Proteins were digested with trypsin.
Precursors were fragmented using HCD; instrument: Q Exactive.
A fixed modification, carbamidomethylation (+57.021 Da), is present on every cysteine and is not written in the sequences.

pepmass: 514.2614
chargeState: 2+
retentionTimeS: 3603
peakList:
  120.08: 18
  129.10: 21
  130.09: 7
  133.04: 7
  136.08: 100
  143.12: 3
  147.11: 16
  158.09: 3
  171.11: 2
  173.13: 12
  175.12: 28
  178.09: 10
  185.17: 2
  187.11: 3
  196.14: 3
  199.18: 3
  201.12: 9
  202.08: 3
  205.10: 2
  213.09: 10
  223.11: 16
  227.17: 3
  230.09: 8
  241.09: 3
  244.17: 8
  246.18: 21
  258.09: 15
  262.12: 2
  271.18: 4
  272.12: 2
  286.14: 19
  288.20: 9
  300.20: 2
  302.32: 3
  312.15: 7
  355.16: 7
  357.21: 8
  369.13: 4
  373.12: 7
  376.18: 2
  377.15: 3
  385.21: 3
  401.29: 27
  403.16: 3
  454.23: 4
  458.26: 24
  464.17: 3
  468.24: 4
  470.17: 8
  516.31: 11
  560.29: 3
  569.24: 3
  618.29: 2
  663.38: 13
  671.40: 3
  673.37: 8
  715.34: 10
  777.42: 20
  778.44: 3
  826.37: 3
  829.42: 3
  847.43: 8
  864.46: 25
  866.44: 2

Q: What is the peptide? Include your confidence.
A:
1. YSNFDILR, probability 99%

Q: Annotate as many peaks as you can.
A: immonium F (120.08); immonium Y (136.08); y_1-NH3 (158.09); y_1 (175.12); IL-CO internal (199.18); SN internal (202.08); a_2 (223.11); IL internal (227.17); NF internal (262.12); y_2-NH3 (271.18); y_2 (288.20); NFD internal (377.15); y_3 (401.29); SNFD internal (464.17); y_4 (516.31); y_5 (663.38); y_6 (777.42); y_7-NH3 (847.43); y_7 (864.46)
Further peaks fit a co-eluting peptide: LGDVISIQPCPDVK, 3+, precursor 514.27. Ions: y_1 (147.11); b_2 (171.11); y_2 (246.18); b_3 (286.14); b_4 (385.21); y_4 (458.26); y_5 (618.29); y_6 (715.34)